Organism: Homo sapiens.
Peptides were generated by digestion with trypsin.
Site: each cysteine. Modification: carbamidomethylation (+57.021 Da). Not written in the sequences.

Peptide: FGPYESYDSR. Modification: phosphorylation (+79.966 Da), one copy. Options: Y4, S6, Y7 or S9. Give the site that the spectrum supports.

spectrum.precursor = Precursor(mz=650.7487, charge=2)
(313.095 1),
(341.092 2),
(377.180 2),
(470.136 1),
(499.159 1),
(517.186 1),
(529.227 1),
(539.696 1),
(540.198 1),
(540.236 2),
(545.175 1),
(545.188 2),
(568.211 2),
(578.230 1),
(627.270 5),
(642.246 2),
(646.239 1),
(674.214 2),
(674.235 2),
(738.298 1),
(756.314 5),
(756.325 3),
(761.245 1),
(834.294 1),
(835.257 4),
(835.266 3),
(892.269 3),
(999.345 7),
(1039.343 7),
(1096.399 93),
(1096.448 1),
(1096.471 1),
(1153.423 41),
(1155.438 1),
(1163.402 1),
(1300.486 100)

FGPY[+79.9663]ESYDSR, modified at Y4. The evidence from y5 at 627.270, b5 at 674.214 and y6 at 756.314 fits Y4 and not S6. On the basis of y5 at 627.270, b5 at 674.214 and y6 at 756.314, the site that fits is Y4, not Y7. The evidence from y5 at 627.270, y6 at 756.314 and b8 at 1039.343 fits Y4 and not S9.

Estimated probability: 0.99
Ions assigned: 377.180 -> y3 | 517.186 -> a4 | 539.696 -> y8-H2O(2+) | 540.198 -> y8-NH3(2+) | 540.236 -> y4 | 545.175 -> b4 | 568.211 -> y9-H2O(2+) | 627.270 -> y5 | 642.246 -> precursor-NH3(2+) | 674.214 -> b5 | 738.298 -> y6-H2O | 756.314 -> y6 | 761.245 -> b6 | 835.257 -> int. PY[+79.9663]ESYD | 999.345 -> y7 | 1039.343 -> b8 | 1096.399 -> y8 | 1153.423 -> y9 | 1300.486 -> precursor